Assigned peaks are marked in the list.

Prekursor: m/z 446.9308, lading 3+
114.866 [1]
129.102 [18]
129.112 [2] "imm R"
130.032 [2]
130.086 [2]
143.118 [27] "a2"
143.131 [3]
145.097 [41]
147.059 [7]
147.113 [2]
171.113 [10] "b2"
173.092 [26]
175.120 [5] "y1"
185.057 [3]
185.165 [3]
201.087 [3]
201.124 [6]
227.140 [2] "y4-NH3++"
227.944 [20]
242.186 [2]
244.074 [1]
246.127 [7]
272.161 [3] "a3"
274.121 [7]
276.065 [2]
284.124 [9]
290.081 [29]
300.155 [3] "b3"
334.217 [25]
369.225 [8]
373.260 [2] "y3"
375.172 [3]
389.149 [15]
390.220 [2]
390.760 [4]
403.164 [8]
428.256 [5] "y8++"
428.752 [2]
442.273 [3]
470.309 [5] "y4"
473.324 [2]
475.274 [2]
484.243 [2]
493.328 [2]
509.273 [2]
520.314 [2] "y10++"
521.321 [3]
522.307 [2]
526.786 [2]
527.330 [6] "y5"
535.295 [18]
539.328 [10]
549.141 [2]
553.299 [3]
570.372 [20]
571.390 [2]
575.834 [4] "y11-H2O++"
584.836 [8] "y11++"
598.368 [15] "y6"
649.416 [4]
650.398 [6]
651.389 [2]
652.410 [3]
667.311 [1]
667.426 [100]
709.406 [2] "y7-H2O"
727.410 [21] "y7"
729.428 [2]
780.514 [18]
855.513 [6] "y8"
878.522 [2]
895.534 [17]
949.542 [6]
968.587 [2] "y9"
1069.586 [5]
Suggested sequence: AVEALKEAGPVVR
Probability correct: 0.99
Competing matches: nothing close
Modifications: none | Calculated mass: 1337.7667 Da | Precursor mass error: +2.9 ppm | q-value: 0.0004 | Observed mass: 1337.771 Da
Likely interfering peptide: TAIC[Carbamidomethyl]DIPPRGLK [z=3] - y1 147.113, b2 173.092, y5 570.372, y6 667.426, y7 780.514, y8 895.534

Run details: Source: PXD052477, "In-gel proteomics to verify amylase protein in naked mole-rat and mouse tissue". The study's record names Mus musculus and Heterocephalus glaber. Sample details: extract: in-gel tryptic digest. Protease used: trypsin. Run on Orbitrap Exploris 480, fragmented with HCD.